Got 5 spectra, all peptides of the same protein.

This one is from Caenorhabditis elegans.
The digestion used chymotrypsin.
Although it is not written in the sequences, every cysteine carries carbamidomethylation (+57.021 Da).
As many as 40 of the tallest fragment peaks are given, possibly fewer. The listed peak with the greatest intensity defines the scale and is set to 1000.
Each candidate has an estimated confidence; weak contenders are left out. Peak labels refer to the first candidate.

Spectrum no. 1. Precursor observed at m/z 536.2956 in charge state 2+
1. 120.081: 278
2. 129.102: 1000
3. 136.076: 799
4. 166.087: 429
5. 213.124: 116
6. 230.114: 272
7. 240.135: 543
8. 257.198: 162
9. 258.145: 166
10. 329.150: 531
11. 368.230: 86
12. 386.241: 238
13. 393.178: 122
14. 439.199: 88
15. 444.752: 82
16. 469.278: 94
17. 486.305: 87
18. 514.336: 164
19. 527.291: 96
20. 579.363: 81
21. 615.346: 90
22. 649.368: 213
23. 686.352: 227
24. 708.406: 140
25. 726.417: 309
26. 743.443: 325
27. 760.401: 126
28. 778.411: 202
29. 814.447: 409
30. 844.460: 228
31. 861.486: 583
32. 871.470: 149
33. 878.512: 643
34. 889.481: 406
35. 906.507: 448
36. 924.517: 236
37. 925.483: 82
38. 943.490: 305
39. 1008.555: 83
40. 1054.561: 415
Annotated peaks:
120.081,imm. F
136.076,imm. Y
166.087,y1
230.114,int. TQ
240.135,b2-H2O
257.198,int. KK
258.145,b2
329.150,y2
368.230,b3-H2O
386.241,b3
393.178,int. TQY
439.199,y3-H2O
444.752,b7-H2O 2+
486.305,int. KKTQ
514.336,b4
527.291,parent-H2O 2+
686.352,y5
726.417,b6-NH3
743.443,b6
814.447,y6
878.512,a7
889.481,b7-NH3
906.507,b7
925.483,y7-H2O
943.490,y7
Suggested sequence: KEKKTQYF [99%]

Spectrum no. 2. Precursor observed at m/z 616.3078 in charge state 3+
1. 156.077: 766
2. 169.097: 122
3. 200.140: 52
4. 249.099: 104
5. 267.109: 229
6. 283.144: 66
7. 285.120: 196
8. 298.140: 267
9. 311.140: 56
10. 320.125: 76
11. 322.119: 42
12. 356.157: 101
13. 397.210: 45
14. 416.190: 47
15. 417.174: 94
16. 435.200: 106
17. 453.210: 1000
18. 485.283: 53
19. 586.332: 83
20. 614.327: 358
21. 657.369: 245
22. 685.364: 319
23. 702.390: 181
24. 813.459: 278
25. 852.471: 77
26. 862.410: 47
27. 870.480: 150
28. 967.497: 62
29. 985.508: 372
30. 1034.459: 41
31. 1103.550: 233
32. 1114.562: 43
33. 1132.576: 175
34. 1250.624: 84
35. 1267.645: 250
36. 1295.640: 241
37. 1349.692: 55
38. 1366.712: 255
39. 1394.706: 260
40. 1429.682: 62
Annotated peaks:
156.077,y1
169.097,int. PA
200.140,int. AK
267.109,y2-H2O
283.144,int. FY-CO
285.120,y2
298.140,int. PAE
311.140,int. FY
320.125,int. GDF
356.157,y3
397.210,int. VPAE
435.200,y4-H2O
453.210,y4
485.283,b4
586.332,a5
614.327,b5
657.369,a6
685.364,b6
813.459,b7
852.471,b8-H2O
862.410,y7
870.480,b8
967.497,b9-H2O
985.508,b9
1034.459,y9
1114.562,b10-H2O
1132.576,b10
1267.645,a11
1295.640,b11
1366.712,a12
1394.706,b12
Suggested sequence: KREAEAKGDFYVPAEH [99%]

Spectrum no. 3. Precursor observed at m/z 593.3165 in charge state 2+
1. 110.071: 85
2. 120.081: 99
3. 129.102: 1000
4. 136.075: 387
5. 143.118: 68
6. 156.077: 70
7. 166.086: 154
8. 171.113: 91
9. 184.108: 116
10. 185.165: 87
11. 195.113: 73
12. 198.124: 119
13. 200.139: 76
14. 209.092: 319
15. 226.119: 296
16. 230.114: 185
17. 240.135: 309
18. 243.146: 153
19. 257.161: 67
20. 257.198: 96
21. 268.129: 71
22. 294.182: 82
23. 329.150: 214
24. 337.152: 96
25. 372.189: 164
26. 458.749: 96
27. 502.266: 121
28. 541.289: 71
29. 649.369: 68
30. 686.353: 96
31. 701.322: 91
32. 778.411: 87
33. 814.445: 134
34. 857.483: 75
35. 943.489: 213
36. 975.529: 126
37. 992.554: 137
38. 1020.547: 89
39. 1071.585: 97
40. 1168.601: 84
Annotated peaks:
120.081,imm. F
136.075,imm. Y
166.086,y1
226.119,b2-NH3
243.146,b2
329.150,y2
372.189,b3
502.266,b8-NH3 2+
686.353,y5
814.445,y6
857.483,b7
943.489,y7
992.554,a8
1020.547,b8
1071.585,y8
Suggested sequence: NKEKKTQYF [99%]

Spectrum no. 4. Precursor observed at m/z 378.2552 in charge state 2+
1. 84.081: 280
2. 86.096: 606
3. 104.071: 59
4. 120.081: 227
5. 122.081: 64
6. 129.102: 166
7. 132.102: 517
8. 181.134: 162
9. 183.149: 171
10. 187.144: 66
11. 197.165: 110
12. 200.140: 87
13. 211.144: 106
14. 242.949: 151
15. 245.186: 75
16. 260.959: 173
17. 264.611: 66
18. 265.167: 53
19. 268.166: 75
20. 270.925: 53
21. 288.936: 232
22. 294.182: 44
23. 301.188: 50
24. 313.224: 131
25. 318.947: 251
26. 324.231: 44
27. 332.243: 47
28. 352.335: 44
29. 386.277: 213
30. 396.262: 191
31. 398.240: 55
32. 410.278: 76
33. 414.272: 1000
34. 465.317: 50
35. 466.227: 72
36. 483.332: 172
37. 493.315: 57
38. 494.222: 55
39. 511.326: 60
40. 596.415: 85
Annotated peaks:
84.081,imm. K-NH3
86.096,imm. L/I
132.102,y1
183.149,int. LP-CO
200.140,b2
211.144,int. LP
245.186,y2
301.188,b3
324.231,y3-H2O
386.277,a4
396.262,b4-H2O
414.272,b4
483.332,a5
493.315,b5-H2O
511.326,b5
Suggested sequence: KATLPLL [99%]

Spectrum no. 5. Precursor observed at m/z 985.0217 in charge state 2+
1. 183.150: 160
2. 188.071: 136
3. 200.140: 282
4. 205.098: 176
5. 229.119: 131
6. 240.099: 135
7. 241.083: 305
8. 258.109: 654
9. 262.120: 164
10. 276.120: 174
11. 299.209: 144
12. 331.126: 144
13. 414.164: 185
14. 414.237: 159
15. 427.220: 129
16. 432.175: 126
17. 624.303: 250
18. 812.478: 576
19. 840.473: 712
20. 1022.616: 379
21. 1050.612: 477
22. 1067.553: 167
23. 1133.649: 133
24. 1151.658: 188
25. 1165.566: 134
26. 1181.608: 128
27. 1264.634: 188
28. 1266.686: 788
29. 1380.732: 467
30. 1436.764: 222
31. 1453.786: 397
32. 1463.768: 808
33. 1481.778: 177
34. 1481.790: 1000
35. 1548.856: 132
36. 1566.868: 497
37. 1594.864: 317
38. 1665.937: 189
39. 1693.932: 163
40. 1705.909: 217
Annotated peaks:
200.140,b2
229.119,int. VE
258.109,y2-H2O
276.120,y2
299.209,b3
331.126,int. TDN
414.237,b4
427.220,int. PITD
432.175,int. TDNT
812.478,a8
840.473,b8
1022.616,a10
1050.612,b10
1133.649,b11-H2O
1151.658,b11
1266.686,b12
1380.732,b13
1453.786,a14
1463.768,b14-H2O
1481.778,b14
1566.868,a15
1594.864,b15
1665.937,a16
1693.932,b16
Suggested sequence: AKVDGNRVPITDNTIVEQ [99%]

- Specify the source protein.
  Large ribosomal subunit protein uL30 (rpl-7, O01802).

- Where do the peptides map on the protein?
  NKEKKTQYF (39-47), KEKKTQYF (40-47), KREAEAKGDFYVPAEH (68-83), KATLPLL (123-129), AKVDGNRVPITDNTIVEQ (156-173).

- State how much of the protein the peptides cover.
  Coverage = 50/244 residues = 20%.